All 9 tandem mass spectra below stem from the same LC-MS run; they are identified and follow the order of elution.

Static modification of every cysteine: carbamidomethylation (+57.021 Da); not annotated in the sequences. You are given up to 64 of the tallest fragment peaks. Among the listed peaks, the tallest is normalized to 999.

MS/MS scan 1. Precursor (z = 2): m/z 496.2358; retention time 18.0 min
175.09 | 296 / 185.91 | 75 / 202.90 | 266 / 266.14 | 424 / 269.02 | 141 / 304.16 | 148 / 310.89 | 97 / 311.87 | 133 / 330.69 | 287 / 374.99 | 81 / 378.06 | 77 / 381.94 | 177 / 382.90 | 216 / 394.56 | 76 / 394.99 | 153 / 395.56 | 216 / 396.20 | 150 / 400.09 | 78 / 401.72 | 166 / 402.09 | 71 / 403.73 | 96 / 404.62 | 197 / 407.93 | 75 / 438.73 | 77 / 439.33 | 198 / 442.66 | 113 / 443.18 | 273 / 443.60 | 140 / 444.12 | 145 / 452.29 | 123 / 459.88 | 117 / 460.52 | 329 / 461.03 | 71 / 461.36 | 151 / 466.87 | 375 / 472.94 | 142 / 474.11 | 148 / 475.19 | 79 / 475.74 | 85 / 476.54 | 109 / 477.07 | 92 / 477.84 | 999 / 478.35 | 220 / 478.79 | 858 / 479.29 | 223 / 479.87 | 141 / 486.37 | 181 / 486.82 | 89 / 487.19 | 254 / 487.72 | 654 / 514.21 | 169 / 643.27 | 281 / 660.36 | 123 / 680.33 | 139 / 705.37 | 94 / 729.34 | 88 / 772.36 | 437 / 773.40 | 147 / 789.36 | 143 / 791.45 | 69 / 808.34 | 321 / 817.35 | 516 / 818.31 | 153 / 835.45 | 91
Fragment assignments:
y(1) or a(2)	175.09
b(2)	202.90
y(4)++	266.14
y(2) or a(3)	304.16
y(5)++	330.69
b(4)-H2O or y(3)-NH3	443.18
y(3) or y(7)++	460.52
precursor-H2O++	487.19
b(5)-H2O or y(4)-NH3	514.21
y(5)	660.36
y(6)	789.36
b(7)	817.35
b(7) M+1	818.31
Top candidate: AMEEARER (confidence 0.98)
Modifications: none; Precursor error: +1.8 ppm

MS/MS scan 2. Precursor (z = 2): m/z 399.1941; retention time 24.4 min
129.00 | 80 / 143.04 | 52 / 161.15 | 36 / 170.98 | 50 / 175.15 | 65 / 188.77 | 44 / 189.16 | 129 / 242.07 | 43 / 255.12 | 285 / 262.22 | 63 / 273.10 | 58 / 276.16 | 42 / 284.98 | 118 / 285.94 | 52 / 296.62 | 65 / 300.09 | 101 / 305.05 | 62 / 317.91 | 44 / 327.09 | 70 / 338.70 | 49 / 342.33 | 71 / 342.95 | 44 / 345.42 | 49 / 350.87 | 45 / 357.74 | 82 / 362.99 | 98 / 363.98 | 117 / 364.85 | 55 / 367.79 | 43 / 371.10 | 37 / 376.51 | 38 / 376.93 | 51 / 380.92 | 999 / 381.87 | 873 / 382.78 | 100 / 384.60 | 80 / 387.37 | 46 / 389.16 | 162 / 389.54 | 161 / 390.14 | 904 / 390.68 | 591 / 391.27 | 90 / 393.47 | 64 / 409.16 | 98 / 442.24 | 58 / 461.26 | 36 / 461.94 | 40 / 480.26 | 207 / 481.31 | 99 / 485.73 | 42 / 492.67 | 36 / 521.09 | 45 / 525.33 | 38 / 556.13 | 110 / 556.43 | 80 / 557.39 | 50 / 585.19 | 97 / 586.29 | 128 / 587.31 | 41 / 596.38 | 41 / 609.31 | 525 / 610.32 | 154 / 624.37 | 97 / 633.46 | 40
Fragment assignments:
a(2)	161.15
y(1)	175.15
b(2)	189.16
y(2)	262.22
b(3)-H2O	300.09
b(4)-H2O	371.10
b(4)	389.16
precursor-H2O++	390.14
y(3)	409.16
y(4)	480.26
y(5)	609.31
y(5) M+1	610.32
Top candidate: STEAFSR (confidence 0.95)
Modifications: none; Precursor error: +2.6 ppm

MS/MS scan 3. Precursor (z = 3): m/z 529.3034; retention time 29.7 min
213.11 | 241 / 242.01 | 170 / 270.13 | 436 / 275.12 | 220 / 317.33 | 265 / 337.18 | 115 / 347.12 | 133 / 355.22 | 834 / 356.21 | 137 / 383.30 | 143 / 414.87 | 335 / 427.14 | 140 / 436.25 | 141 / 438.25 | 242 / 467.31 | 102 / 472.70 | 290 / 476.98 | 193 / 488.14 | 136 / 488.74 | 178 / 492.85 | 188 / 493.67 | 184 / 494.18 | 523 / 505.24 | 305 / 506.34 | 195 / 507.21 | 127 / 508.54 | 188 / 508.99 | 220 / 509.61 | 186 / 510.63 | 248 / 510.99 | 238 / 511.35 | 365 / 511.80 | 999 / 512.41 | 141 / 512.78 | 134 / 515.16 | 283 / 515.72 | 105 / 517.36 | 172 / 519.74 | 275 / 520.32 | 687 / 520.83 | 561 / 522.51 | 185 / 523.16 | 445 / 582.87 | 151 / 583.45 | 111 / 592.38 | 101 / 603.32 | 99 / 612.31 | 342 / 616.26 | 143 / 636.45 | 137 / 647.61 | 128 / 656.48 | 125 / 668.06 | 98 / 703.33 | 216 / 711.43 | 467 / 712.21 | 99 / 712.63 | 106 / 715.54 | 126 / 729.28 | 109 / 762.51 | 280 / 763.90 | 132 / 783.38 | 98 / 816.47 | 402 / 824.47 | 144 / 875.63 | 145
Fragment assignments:
y(2)	275.12
y(7)++	438.25
y(4)	505.24
b(5)	511.35
b(6)	612.31
b(12)++	656.48
b(7)	711.43
y(13)++	715.54
y(6)	762.51
b(8)	824.47
y(7)	875.63
Top candidate: RPVASTVLEQTEKK (confidence 0.99)
Modifications: none; Precursor error: +3.1 ppm

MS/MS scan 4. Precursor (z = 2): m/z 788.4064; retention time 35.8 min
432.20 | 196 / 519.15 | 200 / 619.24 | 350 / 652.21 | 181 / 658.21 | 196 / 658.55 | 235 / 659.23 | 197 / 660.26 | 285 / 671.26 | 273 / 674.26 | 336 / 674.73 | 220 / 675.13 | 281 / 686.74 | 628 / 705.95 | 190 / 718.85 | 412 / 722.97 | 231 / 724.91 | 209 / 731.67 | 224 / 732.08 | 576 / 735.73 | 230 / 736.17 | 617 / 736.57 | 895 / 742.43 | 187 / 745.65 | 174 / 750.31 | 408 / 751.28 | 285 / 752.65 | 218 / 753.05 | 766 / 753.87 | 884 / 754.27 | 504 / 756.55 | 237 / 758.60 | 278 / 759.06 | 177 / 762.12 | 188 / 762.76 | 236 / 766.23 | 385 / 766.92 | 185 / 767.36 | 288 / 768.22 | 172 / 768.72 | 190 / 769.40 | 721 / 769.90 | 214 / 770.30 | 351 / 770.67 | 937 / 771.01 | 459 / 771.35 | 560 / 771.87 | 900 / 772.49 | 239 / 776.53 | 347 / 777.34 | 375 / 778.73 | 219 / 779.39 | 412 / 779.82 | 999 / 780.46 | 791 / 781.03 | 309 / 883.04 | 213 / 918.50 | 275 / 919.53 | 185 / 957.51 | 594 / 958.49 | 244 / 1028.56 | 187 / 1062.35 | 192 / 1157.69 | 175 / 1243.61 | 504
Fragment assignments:
y(4)	432.20
b(6)	619.24
y(6)	658.21
b(7)-NH3	659.23
precursor-H2O++	779.82
b(9)	918.50
b(9) M+1	919.53
y(9)	957.51
y(9) M+1	958.49
y(10)	1028.56
y(12)	1243.61
Top candidate: GFKNTAGIEPEDVAK (confidence 0.90)
Modifications: none; Precursor error: +2.7 ppm

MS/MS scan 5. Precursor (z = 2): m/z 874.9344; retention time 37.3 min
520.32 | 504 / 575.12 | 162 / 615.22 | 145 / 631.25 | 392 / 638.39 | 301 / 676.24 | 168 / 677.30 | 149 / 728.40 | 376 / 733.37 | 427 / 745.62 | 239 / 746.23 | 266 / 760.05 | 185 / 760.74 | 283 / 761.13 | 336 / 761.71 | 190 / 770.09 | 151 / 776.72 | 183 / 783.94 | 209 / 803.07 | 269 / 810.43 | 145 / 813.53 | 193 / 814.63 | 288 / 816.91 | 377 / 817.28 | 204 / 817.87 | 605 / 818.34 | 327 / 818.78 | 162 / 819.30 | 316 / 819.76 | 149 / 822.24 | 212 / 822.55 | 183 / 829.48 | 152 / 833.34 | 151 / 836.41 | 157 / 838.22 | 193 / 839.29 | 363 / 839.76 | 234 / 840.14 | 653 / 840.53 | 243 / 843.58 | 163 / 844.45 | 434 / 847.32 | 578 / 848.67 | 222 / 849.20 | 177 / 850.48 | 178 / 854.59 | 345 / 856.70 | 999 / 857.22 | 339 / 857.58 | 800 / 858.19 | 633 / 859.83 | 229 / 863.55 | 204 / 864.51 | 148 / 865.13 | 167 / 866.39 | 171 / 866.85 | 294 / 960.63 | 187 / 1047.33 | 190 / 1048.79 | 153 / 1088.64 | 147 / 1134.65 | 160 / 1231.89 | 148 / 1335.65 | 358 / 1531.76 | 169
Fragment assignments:
y(5)	520.32
b(6)	615.22
y(7)	676.24
y(8)	733.37
y(17)++	818.34
y(9)	847.32
y(10)	960.63
y(11)	1047.33
y(12)	1134.65
y(14)	1335.65
b(16)	1531.76
Top candidate: LSNVSNSSINGGVGMNAK (confidence 0.90)
Modifications: none; Precursor error: +1.1 ppm

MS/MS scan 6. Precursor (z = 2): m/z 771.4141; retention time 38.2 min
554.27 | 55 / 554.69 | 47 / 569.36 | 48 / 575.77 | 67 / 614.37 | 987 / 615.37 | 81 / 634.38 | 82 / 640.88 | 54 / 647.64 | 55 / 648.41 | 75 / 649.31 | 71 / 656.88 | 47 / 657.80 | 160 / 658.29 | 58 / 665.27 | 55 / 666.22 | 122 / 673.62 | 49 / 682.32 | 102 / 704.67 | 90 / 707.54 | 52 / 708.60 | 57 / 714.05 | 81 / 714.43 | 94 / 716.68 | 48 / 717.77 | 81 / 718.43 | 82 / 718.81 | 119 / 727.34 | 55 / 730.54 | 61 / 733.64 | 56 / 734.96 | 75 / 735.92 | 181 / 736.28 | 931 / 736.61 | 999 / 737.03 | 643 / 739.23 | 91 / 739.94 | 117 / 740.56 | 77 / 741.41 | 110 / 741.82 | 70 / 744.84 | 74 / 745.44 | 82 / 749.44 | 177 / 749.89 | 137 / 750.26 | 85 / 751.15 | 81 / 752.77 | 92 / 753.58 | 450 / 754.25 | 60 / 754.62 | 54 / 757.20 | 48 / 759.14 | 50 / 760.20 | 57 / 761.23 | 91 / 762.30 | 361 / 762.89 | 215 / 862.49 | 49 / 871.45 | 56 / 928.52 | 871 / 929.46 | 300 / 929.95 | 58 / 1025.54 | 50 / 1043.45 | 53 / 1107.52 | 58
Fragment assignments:
b(5)	614.37
b(5) M+1	615.37
precursor-H2O++	762.30
b(8)-NH3	862.49
y(7)	871.45
y(8)	928.52
y(8) M+1	929.46
y(9)-H2O	1025.54
y(9)	1043.45
b(10)	1107.52
Top candidate: TRQLDGAHVEFLR (confidence 0.90)
Modifications: none; Precursor error: +1.7 ppm

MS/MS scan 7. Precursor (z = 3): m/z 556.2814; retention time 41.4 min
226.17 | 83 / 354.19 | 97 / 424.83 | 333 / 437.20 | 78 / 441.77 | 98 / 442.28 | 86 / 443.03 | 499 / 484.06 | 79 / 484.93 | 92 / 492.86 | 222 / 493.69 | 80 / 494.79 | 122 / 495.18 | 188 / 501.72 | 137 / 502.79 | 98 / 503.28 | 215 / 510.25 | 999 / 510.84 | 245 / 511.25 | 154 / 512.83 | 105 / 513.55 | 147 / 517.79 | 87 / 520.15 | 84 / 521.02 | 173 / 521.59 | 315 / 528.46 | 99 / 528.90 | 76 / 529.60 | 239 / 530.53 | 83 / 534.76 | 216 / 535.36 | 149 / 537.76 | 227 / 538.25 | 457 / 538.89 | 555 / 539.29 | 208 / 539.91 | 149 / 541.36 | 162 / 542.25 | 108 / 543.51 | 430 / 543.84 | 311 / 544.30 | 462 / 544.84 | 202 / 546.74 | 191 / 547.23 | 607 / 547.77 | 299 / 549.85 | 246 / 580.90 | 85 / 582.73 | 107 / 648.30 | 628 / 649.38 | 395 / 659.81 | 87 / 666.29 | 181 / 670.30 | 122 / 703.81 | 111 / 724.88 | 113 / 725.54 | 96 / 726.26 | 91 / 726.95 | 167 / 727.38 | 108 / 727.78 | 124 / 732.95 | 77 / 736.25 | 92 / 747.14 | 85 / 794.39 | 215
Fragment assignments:
b(8)++	437.20
y(4)	503.28
y(8)++	510.25
b(5)	520.15
b(10)++	582.73
b(6)	648.30
y(5)	666.29
b(13)++	747.14
y(6)	794.39
Top candidate: NPNPPQPQQYLQSR (confidence 0.90)
Modifications: none; Precursor error: +0.0 ppm

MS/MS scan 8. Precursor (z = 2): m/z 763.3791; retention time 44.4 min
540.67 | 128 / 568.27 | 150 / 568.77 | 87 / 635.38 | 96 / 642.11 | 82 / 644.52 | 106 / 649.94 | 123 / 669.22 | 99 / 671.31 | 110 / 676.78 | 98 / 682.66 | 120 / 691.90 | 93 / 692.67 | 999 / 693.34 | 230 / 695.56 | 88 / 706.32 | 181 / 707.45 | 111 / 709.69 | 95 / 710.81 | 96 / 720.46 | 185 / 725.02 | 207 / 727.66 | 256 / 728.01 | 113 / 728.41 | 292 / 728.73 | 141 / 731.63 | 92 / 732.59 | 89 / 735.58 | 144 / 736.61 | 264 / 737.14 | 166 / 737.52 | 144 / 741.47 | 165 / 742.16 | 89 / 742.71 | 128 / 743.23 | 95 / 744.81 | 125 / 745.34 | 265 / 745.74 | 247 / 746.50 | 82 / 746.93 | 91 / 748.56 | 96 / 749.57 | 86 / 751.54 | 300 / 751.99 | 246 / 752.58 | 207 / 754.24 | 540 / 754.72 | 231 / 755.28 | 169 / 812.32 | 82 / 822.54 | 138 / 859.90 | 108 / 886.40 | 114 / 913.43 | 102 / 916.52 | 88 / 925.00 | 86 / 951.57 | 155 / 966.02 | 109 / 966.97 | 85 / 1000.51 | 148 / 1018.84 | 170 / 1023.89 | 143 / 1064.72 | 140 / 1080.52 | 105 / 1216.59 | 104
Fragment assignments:
y(5)	693.34
precursor-H2O++	754.24
y(6)	822.54
y(7)	951.57
y(8)	1064.72
b(11)	1216.59
Top candidate: STSDALEELRNYK (confidence 0.90)
Modifications: none; Precursor error: +1.1 ppm

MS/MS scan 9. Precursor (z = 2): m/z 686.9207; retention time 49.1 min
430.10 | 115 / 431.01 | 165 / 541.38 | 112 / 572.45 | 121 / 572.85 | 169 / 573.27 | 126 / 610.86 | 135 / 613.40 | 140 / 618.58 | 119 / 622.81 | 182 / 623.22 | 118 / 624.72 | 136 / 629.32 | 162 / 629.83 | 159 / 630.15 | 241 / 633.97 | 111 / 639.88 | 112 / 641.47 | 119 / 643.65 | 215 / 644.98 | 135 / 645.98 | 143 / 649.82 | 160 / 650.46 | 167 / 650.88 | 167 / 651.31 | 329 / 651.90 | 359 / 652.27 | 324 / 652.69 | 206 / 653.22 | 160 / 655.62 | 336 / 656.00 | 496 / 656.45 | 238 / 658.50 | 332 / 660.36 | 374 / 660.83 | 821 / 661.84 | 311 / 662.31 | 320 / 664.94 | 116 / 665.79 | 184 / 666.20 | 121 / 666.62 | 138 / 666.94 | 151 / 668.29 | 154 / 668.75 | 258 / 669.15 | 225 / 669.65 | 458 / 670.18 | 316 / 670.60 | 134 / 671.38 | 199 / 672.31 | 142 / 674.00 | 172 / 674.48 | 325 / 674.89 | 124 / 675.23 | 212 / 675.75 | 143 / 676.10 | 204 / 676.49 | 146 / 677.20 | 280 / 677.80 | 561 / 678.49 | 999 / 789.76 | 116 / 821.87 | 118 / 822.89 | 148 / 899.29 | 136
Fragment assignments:
b(6)	658.50
precursor-H2O++	677.80
Top candidate: KPTAFLLQTVVR (confidence 0.90)
Modifications: none; Precursor error: +2.2 ppm

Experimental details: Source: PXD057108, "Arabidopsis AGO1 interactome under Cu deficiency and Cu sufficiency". Biological source: Arabidopsis thaliana. Conditions of this sample: strain: Col-0; material: seedlings; time: 12 days growth; extract: Strep-Tactin affinity purification of TST-AGO1 complexes. The proteins were cleaved with trypsin. Fragmentation by CID; spectra measured on Orbitrap Fusion. Expect fragment mass errors of up to 0.5 m/z.